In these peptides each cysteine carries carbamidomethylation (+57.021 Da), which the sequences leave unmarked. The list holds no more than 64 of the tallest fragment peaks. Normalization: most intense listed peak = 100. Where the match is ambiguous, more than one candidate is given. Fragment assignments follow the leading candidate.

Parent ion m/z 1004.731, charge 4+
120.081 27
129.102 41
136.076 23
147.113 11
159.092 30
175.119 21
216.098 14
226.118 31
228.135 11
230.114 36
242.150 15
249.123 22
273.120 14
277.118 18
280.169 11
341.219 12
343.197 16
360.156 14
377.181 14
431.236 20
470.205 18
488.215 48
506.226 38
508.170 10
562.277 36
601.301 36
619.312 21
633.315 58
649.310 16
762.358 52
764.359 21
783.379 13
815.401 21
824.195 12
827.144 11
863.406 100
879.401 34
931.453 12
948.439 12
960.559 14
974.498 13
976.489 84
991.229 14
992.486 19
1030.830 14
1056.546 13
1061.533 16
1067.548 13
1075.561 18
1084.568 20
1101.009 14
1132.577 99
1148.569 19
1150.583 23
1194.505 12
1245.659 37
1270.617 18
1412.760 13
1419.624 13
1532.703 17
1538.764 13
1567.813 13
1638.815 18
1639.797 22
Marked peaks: no assignments
Possible peptides: no peptide assigned
Observed mass: 4014.895 Da

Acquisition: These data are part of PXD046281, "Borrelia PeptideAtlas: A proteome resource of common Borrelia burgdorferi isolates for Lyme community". Species: Borreliella burgdorferi. Conditions of this sample: run type: fraction series; strain: B31-5A4; extract: total proteome, high pH reversed-phase fractionation; fraction: fraction 9.